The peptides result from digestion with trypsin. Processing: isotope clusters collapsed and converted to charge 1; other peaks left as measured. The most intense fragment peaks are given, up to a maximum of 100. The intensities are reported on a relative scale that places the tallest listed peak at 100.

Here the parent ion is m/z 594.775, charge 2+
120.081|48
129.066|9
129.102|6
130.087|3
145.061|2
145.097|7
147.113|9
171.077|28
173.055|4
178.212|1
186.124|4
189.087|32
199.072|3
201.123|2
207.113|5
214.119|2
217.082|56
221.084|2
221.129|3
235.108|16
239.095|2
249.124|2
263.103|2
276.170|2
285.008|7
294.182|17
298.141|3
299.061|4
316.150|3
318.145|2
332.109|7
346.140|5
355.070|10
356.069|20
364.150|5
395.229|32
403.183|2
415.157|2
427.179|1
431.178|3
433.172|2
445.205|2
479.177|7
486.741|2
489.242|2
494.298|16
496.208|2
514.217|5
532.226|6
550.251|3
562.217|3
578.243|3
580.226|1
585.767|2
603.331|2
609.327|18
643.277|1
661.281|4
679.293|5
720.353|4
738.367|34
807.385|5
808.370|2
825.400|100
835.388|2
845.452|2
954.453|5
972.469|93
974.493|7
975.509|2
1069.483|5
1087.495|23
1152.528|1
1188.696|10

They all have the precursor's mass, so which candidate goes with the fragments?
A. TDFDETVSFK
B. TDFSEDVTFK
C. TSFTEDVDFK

Option B: TDFSEDVTFK. The matched b and y ions number 9 for A, 13 for B and 4 for C.

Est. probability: 0.99
Peaks accounted for:
120.08	F immonium
129.10	y1-H2O
130.09	y1-NH3
147.11	y1
189.09	a2
199.07	b2-H2O
201.12	int VT
207.11	int FS-CO
217.08	b2
221.13	int TF-CO
235.11	int FS
249.12	int TF
263.10	int DF
276.17	y2-H2O
294.18	y2
298.14	int DVT-H2O
316.15	int DVT
332.11	int SED
346.14	b3-H2O
364.15	b3
395.23	y3
431.18	int SEDV
433.17	b4-H2O
479.18	int DFSE
486.74	y8++
494.30	y4
562.22	b5-H2O
580.23	b5
585.77	parent-H2O++
609.33	y5
720.35	y6-H2O
738.37	y6
807.39	y7-H2O
808.37	y7-NH3
825.40	y7
954.45	y8-H2O
972.47	y8
1069.48	y9-H2O
1087.50	y9